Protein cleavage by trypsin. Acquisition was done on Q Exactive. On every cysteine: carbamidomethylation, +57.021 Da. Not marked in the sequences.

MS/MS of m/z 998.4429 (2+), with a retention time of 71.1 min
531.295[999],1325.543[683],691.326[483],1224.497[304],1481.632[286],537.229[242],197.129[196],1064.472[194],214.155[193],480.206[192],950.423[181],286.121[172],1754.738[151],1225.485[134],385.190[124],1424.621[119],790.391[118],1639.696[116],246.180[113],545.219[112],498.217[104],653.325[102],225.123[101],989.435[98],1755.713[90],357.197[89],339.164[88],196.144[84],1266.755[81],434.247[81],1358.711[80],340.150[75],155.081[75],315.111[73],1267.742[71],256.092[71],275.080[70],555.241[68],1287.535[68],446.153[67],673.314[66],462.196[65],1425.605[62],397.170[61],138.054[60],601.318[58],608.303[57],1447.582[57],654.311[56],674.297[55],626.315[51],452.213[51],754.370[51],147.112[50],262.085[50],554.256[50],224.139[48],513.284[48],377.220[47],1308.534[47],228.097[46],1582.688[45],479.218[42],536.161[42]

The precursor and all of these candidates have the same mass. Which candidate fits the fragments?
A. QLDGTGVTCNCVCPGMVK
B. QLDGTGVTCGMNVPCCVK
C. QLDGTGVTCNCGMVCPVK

Selected: A, QLDGTGVTCNCVCPGMVK. The b and y ions that match come to 16 for A, 11 for B and 12 for C.

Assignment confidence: confident, 99%
Identified fragments: 147.11 = y1, 246.18 = y2, 377.22 = y3, 434.25 = y4, 531.30 = y5, 691.33 = y6, 790.39 = y7, 950.42 = y8, 1064.47 = y9, 1224.50 = y10, 1325.54 = y11, 1424.62 = y12, 1481.63 = y13, 1582.69 = y14, 1639.70 = y15, 1754.74 = y16, 674.30 = y6-NH3, 224.14 = b2-H2O, 225.12 = b2-NH3, 339.16 = b3-H2O, 340.15 = b3-NH3, 397.17 = b4-NH3, 498.22 = b5-NH3, 554.26 = b6-H2O, 555.24 = b6-NH3, 653.33 = b7-H2O, 654.31 = b7-NH3, 754.37 = b8-H2O, 1287.54 = b12-H2O, 1447.58 = b13-H2O, 214.16 = a2, 989.44 = precursor-H2O++, 155.08 = int. PG, 262.09 = int. TC, 275.08 = int. CN, 286.12 = int. PGM, 315.11 = int. CPG, 385.19 = int. PGMV, 446.15 = int. CPGM, 536.16 = int. TCNC